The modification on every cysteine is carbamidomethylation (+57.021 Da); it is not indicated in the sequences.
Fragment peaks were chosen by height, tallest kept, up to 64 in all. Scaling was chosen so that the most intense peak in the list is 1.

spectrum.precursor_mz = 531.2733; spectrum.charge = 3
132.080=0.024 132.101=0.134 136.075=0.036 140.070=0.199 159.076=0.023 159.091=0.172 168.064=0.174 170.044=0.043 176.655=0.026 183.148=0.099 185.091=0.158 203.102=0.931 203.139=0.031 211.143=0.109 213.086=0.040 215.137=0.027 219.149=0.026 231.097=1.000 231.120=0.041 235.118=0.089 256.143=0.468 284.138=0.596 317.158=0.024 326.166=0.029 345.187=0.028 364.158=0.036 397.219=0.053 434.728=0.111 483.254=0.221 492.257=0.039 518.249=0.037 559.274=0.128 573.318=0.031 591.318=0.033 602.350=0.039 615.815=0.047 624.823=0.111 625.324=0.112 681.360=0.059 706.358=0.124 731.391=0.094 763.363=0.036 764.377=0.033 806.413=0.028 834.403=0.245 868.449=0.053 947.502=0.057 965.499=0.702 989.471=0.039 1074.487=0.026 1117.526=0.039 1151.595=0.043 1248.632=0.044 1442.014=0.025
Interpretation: TELPWPHEKVDGAL
Posterior probability: 99%
Modifications: none | Chemical formula: C73H110N18O22 | Precursor mass error: -3.9 ppm | Share of listed intensity explained: 79% | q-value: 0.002 | Precursor neutral mass: 1590.798 Da
Fragment annotation:
m/z 132.101: y1
m/z 159.091: imm W
m/z 183.148: internal LP-28
m/z 203.102: a2
m/z 203.139: y2
m/z 211.143: internal LP
m/z 213.086: b2-18
m/z 231.097: b2
m/z 235.118: internal PH
m/z 256.143: internal PW-28
m/z 284.138: internal PW
m/z 326.166: b3-18
m/z 364.158: internal PHE
m/z 397.219: internal LPW
m/z 434.728: y8(2+)
m/z 483.254: y9(2+)
m/z 492.257: internal PHEK
m/z 518.249: internal PWPH
m/z 602.350: y6
m/z 615.815: y11-18(2+)
m/z 624.823: y11(2+)
m/z 625.324: y11(2+) M+1
m/z 681.360: y12(2+)
m/z 706.358: b6-18
m/z 731.391: y7
m/z 868.449: y8
m/z 947.502: y9-18
m/z 965.499: y9
m/z 1151.595: y10
m/z 1248.632: y11

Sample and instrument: Digestion: chymotrypsin. The measurements used Q Exactive as the mass spectrometer and HCD for fragmentation.